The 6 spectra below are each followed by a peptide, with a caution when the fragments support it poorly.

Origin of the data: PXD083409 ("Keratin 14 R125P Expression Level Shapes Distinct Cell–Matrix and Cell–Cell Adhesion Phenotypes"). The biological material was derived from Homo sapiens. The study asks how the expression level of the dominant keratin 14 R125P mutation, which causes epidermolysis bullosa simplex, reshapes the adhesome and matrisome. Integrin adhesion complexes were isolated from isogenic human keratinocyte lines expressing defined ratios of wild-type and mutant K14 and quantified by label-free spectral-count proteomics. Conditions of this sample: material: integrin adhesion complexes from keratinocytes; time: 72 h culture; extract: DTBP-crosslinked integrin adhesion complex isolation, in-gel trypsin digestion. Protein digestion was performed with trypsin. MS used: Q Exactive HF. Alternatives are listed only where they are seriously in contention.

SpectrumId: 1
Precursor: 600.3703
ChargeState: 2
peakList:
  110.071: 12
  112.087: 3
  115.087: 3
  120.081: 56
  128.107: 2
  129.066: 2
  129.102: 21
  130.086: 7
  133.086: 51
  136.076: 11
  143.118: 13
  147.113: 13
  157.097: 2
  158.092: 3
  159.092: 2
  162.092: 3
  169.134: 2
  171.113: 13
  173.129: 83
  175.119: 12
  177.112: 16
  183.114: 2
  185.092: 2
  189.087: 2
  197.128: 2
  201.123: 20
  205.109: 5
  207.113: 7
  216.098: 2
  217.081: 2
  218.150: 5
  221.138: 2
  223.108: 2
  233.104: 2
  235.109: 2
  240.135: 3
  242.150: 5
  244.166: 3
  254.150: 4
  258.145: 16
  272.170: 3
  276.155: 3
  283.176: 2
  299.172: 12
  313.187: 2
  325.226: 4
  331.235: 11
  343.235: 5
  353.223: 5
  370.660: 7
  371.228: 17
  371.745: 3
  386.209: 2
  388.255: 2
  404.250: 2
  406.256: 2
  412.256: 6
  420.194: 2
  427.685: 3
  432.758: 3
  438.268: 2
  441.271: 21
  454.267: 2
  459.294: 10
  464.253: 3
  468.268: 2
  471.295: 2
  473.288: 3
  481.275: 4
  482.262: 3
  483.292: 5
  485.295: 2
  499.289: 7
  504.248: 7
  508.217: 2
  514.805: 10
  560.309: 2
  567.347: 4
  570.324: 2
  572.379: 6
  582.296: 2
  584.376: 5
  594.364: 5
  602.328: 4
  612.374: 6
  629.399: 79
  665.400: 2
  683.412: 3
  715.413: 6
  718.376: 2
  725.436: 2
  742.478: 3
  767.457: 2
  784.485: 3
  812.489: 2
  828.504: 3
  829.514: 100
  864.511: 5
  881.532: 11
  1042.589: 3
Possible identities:
1. (+42.01)-LKSQLALKEK, probability 90%
Modified residues: acetylation on the N-terminus
Elemental formula: C54H98N14O16
Precursor error: -2.1 ppm
Backbone bonds with an ion: 7 of 9
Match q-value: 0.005
Residues the ladder does not order: L1-S3
Ions assigned:
m/z 128.107: a1+
m/z 129.102: y1-H2O+
m/z 130.086: y1-NH3+
m/z 147.113: y1+
m/z 258.145: y2-H2O+
m/z 276.155: y2+
m/z 313.187: internal QLA
m/z 343.235: a3+
m/z 353.223: b3-H2O+
m/z 371.228: b3+
m/z 404.250: y3+
m/z 406.256: y7-H2O++
m/z 471.295: a4+
m/z 481.275: b4-H2O+
m/z 482.262: b4-NH3+
m/z 499.289: b4+
m/z 584.376: a5+
m/z 594.364: b5-H2O+
m/z 612.374: b5+
m/z 665.400: b6-H2O+
m/z 683.412: b6+
m/z 812.489: y7-NH3+
m/z 829.514: y7+

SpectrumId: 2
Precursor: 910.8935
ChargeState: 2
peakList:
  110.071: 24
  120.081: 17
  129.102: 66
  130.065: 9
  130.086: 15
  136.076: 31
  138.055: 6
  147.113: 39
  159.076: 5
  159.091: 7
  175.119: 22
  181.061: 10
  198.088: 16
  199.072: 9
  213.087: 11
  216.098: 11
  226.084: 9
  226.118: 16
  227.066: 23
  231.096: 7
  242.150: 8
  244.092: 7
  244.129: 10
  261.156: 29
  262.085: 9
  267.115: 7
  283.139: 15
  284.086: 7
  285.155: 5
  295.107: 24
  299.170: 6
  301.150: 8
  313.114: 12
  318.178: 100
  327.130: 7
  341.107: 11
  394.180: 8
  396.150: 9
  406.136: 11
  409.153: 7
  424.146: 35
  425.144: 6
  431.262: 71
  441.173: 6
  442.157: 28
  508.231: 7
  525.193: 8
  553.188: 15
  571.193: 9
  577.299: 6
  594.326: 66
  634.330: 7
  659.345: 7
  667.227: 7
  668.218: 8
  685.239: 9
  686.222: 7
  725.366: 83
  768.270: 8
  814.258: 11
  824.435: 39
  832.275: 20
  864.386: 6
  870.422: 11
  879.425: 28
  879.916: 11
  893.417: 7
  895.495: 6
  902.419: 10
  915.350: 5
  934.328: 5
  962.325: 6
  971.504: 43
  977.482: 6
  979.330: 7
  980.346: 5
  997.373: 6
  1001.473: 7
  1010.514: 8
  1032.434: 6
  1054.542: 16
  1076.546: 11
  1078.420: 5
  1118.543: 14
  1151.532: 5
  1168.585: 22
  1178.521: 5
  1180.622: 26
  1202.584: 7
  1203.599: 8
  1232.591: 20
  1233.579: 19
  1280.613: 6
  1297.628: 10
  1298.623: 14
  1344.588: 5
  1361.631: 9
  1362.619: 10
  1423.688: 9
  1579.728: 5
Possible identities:
1. EN(+0.98)GGTENM(+15.99)FVMYLGNK, probability 90%
Modified residues: deamidation on N2 and oxidation on M8
Elemental formula: C77H117N19O28S2
Precursor error: -1.8 ppm
Backbone bonds with an ion: 11 of 15
Residues the ladder does not order: E1-T5
Ions assigned:
m/z 120.081: imm(F)
m/z 129.102: y1-H2O+
m/z 130.086: y1-NH3+
m/z 136.076: imm(Y)
m/z 147.113: y1+
m/z 159.076: internal GT
m/z 198.088: internal GGT-H2O
m/z 216.098: internal GGT
m/z 226.084: internal EN-H2O
m/z 227.066: b2-H2O+
m/z 244.092: internal EN
m/z 244.129: y2-NH3+
m/z 261.156: y2+
m/z 262.085: internal NM(+15.99)
m/z 284.086: b3-H2O+
m/z 285.155: internal LGN
m/z 301.150: y3-NH3+
m/z 318.178: y3+
m/z 341.107: b4-H2O+
m/z 394.180: internal M(+15.99)FV
m/z 409.153: internal NM(+15.99)F
m/z 431.262: y4+
m/z 442.157: b5-H2O+
m/z 577.299: y5-NH3+
m/z 594.326: y5+
m/z 685.239: b7-H2O+
m/z 686.222: b7-NH3+
m/z 725.366: y6+
m/z 824.435: y7+
m/z 832.275: b8-H2O+
m/z 971.504: y8+
m/z 1032.434: b10-CH4SO+
m/z 1054.542: y9-CH4SO+
m/z 1078.420: b10-H2O+
m/z 1118.543: y9+
m/z 1168.585: y10-CH4SO+
m/z 1232.591: y10+
m/z 1297.628: y11-CH4SO+
m/z 1298.623: y11-CH4SO+ iso1
m/z 1344.588: y11-NH3+
m/z 1361.631: y11+

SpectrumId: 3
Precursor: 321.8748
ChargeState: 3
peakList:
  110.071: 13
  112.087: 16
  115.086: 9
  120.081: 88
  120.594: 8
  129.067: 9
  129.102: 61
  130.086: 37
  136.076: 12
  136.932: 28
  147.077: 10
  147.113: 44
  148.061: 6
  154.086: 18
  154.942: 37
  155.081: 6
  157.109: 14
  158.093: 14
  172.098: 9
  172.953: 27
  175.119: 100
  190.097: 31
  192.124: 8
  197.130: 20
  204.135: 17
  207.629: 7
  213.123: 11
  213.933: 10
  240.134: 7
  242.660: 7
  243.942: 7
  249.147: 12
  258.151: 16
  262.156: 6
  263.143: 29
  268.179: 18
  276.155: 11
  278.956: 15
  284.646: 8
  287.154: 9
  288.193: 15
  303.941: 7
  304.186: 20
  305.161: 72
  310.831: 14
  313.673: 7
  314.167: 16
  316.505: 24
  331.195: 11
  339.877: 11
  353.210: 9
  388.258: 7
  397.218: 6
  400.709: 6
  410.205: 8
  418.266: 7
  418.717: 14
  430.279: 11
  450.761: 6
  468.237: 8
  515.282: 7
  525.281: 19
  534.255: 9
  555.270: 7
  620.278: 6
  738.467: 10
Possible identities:
1. KPPRPP(+15.99)KK, probability 25%
2. KPP(+15.99)RPPKK, probability 5%
3. KPPRP(+15.99)PKK, probability 5%
Too few site-determining ions to place the modification firmly.
Ions assigned (top candidate):
m/z 112.087: imm(R-NH3)
m/z 129.102: y1-H2O+
m/z 130.086: y1-NH3+
m/z 147.113: y1+
m/z 388.258: y3+
m/z 418.266: y7++
m/z 738.467: y6+

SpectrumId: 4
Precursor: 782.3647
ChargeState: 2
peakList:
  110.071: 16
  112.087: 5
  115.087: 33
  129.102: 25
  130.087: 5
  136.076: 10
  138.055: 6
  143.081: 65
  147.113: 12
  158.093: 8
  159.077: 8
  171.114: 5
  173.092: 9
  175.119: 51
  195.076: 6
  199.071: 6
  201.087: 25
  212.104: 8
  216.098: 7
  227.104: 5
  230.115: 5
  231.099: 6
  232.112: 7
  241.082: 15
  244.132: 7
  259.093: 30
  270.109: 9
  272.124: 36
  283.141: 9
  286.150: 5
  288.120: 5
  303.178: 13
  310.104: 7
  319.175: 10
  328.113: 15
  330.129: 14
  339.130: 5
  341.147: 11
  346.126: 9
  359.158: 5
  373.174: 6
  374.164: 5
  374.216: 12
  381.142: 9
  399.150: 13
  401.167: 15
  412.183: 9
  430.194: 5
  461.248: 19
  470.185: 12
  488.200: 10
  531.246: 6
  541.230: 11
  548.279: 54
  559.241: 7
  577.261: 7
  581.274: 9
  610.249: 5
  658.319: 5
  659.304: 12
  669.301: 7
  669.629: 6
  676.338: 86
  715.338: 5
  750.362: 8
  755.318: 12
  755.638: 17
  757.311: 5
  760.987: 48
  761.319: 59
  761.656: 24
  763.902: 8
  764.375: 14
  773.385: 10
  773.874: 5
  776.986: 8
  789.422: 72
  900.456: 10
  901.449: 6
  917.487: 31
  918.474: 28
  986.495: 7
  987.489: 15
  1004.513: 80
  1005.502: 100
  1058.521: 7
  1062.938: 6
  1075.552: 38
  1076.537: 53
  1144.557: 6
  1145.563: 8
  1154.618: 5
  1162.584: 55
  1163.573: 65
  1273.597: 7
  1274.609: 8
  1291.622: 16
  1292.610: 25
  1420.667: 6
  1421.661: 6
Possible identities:
1. AAEESASQ(+0.98)IQSSAQR, probability 75%
2. AAEESASQIQSSAQR as its M+1 isotope, probability 20%
Deamidation and a 13C precursor both add about 1 Da.
Ions assigned (top candidate):
m/z 112.087: imm(R-NH3)
m/z 115.087: a2+
m/z 143.081: b2+
m/z 158.093: y1-NH3+
m/z 159.077: internal SA
m/z 173.092: internal AE-CO
m/z 175.119: y1+
m/z 201.087: internal AE
m/z 216.098: internal QS
m/z 231.099: internal EE-CO
m/z 241.082: internal EE-H2O
m/z 244.132: a3+
m/z 259.093: internal EE
m/z 270.109: internal ESA-H2O
m/z 272.124: b3+
m/z 286.150: y2-NH3+
m/z 288.120: internal ESA
m/z 303.178: y2+
m/z 328.113: internal EES-H2O
m/z 330.129: internal AEE
m/z 346.126: internal EES
m/z 373.174: a4+
m/z 374.216: y3+
m/z 401.167: b4+
m/z 461.248: y4+
m/z 470.185: b5-H2O+
m/z 488.200: b5+
m/z 531.246: a6+
m/z 541.230: b6-H2O+
m/z 548.279: y5+
m/z 559.241: b6+
m/z 676.338: y6+
m/z 789.422: y7+
m/z 900.456: y8-H2O+
m/z 918.474: y8+
m/z 987.489: y9-H2O+
m/z 1005.502: y9+
m/z 1058.521: y10-H2O+
m/z 1076.537: y10+
m/z 1145.563: y11-H2O+
m/z 1163.573: y11+
m/z 1274.609: y12-H2O+
m/z 1292.610: y12+
m/z 1421.661: y13+

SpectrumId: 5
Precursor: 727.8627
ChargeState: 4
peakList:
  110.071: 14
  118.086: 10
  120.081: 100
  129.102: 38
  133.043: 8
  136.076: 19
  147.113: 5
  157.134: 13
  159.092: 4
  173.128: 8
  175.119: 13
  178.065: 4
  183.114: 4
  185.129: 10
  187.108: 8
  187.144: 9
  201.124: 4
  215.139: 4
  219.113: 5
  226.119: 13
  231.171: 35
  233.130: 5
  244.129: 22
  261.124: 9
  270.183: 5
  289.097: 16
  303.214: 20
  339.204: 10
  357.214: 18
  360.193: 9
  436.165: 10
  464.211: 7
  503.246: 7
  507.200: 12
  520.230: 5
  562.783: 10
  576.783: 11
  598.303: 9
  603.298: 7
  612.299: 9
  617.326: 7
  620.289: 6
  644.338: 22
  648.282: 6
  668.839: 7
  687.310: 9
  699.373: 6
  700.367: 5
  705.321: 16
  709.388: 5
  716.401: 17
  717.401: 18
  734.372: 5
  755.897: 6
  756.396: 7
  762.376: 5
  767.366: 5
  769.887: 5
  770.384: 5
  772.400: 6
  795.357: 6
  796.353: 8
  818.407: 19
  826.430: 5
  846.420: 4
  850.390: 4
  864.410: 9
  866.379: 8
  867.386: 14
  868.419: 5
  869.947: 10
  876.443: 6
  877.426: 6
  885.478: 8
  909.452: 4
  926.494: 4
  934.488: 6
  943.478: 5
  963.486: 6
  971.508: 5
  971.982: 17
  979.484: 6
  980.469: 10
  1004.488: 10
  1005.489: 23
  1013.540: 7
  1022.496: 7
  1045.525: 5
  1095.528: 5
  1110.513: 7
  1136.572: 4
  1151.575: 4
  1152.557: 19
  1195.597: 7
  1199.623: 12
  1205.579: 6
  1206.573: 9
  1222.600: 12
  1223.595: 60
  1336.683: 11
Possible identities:
1. KYGDPGSLFGFSLAMHWQLQPEDKR as its M+1 isotope, probability 99%
Modified residues: none
Elemental formula: C133H195N35O37S
Backbone bonds with an ion: 17 of 24
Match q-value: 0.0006
Residues the ladder does not order: K1-D4, P5-S7, P21-D23
Ions assigned:
m/z 110.071: imm(H)
m/z 120.081: imm(F)
m/z 136.076: imm(Y)
m/z 159.092: imm(W)
m/z 175.119: y1+
m/z 303.214: y2+
m/z 339.204: internal LQP
m/z 464.211: b4+
m/z 503.246: b10-NH3++
m/z 576.783: b11-NH3++
m/z 620.289: b12-NH3++
m/z 644.338: y5+
m/z 668.839: y10++
m/z 687.310: b7-H2O+
m/z 705.321: b7+
m/z 734.372: y11++
m/z 769.887: y12++
m/z 770.384: y12++ iso1
m/z 772.400: y6+
m/z 818.407: b8+
m/z 826.430: y13++
m/z 869.947: y14++
m/z 885.478: y7+
m/z 943.478: y15++
m/z 963.486: y16-NH3++
m/z 971.982: y16++
m/z 1004.488: b10-H2O+
m/z 1005.489: b10-H2O+ iso1
m/z 1013.540: y8+
m/z 1022.496: b10+
m/z 1045.525: y17++
m/z 1136.572: y19-H2O++
m/z 1152.557: b11-NH3+
m/z 1199.623: y9+
m/z 1222.600: y21++
m/z 1336.683: y10+

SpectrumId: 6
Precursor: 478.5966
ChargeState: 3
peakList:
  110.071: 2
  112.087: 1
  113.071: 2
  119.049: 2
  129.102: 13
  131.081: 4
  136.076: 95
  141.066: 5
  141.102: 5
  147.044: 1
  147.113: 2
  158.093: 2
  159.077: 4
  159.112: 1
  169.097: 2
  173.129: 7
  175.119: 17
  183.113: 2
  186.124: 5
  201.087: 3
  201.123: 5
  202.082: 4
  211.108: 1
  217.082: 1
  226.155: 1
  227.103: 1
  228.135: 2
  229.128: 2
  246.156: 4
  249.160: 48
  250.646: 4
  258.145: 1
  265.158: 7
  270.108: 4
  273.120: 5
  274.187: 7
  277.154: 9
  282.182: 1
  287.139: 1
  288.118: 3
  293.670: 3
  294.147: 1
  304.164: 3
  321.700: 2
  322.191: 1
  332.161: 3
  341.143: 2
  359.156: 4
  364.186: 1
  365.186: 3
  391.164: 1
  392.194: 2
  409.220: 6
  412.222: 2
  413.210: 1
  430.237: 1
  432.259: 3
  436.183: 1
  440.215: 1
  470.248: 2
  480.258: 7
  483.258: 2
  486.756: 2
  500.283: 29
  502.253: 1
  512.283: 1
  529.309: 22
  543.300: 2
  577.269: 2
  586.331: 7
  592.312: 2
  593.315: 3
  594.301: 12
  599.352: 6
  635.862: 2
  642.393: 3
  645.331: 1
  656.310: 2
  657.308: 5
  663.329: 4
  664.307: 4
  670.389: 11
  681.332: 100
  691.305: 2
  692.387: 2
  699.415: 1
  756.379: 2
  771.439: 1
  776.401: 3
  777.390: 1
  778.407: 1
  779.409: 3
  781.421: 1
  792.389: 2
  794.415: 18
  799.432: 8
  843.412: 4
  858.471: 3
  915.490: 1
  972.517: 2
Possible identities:
1. YK(+57.02)LNSELPKER, probability 90%
Modified residues: carbamidomethylation on K2
Elemental formula: C63H104N18O20
Precursor error: +0.4 ppm
Backbone bonds with an ion: 10 of 10
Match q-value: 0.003
Residues the ladder does not order: none
Ions assigned:
m/z 112.087: imm(R-NH3)
m/z 136.076: imm(Y)
m/z 158.093: y1-NH3+
m/z 175.119: y1+
m/z 265.158: y4++
m/z 287.139: y2-NH3+
m/z 304.164: y2+
m/z 321.700: y5++
m/z 332.161: b2-NH3+
m/z 432.259: y3+
m/z 486.756: y8++
m/z 500.283: internal K(+57.02)LNS
m/z 512.283: y4-NH3+
m/z 529.309: y4+
m/z 543.300: y9++
m/z 635.862: y10++
m/z 642.393: y5+
m/z 645.331: b5-H2O+
m/z 771.439: y6+
m/z 792.389: b6+
m/z 858.471: y7+
m/z 972.517: y8+